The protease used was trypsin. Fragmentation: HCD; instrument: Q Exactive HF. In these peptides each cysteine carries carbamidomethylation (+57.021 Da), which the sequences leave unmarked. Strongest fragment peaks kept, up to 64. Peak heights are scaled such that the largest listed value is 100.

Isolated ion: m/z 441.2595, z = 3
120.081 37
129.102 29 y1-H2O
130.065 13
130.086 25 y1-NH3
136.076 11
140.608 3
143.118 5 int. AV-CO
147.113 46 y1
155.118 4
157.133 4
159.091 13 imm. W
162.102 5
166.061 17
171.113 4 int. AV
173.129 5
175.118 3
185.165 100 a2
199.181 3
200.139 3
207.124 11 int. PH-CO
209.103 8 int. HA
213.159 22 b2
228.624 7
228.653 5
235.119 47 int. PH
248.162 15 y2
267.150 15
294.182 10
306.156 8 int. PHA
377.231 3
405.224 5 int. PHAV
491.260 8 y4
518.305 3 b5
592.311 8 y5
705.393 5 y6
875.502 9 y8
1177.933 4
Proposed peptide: VLPHAVITGWTK
Confidence: 99%
Modifications: none; Elemental formula: C63H100N16O15; Precursor error: +1.0 ppm; Intensity explained: 71%; Bonds covered: 8 of 11; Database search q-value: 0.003; Order taken from the database: V1-L2, P3-H4, G9-W10